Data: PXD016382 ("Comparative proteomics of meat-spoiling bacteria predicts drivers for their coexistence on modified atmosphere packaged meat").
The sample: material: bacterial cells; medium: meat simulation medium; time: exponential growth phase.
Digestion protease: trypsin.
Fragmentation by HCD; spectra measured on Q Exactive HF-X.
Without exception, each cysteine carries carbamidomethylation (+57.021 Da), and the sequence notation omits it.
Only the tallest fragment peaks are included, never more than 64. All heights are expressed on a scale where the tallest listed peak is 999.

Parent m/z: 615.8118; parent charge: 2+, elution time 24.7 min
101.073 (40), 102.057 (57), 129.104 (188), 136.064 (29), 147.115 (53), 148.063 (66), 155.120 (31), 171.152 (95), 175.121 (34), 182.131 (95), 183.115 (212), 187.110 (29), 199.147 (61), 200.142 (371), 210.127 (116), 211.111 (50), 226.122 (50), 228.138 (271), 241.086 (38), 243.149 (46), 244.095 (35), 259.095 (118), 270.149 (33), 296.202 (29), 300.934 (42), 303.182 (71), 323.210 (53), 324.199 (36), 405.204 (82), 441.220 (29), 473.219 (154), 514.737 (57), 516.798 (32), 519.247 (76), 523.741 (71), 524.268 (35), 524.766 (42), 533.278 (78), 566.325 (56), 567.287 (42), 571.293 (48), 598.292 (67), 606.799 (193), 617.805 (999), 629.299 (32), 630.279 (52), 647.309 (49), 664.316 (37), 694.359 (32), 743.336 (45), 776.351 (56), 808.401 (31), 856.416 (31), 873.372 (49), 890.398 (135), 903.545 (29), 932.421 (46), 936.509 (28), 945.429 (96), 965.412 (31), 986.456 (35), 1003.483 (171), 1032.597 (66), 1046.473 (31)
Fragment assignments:
mz,ion
148.06,y1 +E
405.20,y3 +KE
519.25,y4 +N
647.31,y5 +Q
776.35,y6 +E
890.40,y7 +N
1003.48,y8 +I
228.14,b2 +QV
259.10,y2-H2O
629.30,y5-H2O
630.28,y5-NH3
873.37,y7-NH3
986.46,y8-NH3
210.13,b2-H2O
211.11,b2-NH3
323.21,b3-H2O
324.20,b3-NH3
567.29,b5-NH3
694.36,b6-H2O
808.40,b7-H2O
936.51,b8-H2O
533.28,b9-H2O^2+
101.07,a1
200.14,a2
606.80,p-H2O^2+
243.15,int NK
244.10,int NE
102.06,imm E
What it could be:
#1 QVINEQNKEE (prob. 99%)
Modifications: none | Molecular formula: C50H83N15O21 | Theoretical neutral mass: 1229.5888 Da | Matched intensity: 44% | Backbone bonds with an ion: 7 of 9 | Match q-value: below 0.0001 | From protein: Cyclic-di-AMP phosphodiesterase (CKN69_02550, A0A7Z8G5G7) | Residues: 657-666 | Organism: Carnobacterium divergens | Stretches of unproven order: Q1-V2, K8-E9